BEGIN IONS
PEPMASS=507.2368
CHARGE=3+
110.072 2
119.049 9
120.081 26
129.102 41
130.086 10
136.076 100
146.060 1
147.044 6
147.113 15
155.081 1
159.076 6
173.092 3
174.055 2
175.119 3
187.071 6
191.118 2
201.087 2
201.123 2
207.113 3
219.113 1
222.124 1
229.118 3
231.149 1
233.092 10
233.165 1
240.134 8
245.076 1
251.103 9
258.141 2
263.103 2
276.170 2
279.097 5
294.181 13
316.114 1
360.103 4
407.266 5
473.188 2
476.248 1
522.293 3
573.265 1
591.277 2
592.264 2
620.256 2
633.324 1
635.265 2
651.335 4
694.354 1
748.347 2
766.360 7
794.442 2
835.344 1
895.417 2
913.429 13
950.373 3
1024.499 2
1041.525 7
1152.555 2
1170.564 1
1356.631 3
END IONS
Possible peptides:
#1 YDAEKFDEDLFK [99%]
Formula: C70H98N14O24
Error: +0.5 ppm
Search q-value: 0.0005
Residues the ladder does not order: none
Peak assignments: 120.081 -> imm F; 129.102 -> y1-H2O; 130.086 -> y1-NH3; 136.076 -> imm Y; 147.113 -> y1; 159.076 -> DA-CO internal; 173.092 -> AE-CO internal; 187.071 -> DA internal; 201.087 -> AE internal; 201.123 -> DL-CO internal; 229.118 -> DL internal; 245.076 -> DE internal; 251.103 -> a2; 263.103 -> FD internal; 276.170 -> y2-H2O; 279.097 -> b2; 294.181 -> y2; 316.114 -> DAE internal; 360.103 -> DED internal; 407.266 -> y3; 473.188 -> DEDL internal; 476.248 -> AEKF internal; 522.293 -> y4; 633.324 -> y5-H2O; 651.335 -> y5; 748.347 -> y6-H2O; 766.360 -> y6; 895.417 -> y7-H2O; 913.429 -> y7; 1024.499 -> y8-NH3; 1041.525 -> y8; 1152.555 -> y9-H2O; 1170.564 -> y9; 1356.631 -> y11

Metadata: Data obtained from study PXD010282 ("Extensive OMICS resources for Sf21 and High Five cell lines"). Species in the dataset: Spodoptera frugiperda and Trichoplusia ni. Sample conditions: strain: Sf21; material: cells; extract: tryptic peptides, high pH reversed-phase prefractionated; method: MaxQuant Andromeda peak list, HCD FTMS. Protein cleavage by trypsin. Multiply charged fragments may be listed at their singly charged m/z, since the data were charge-deconvoluted.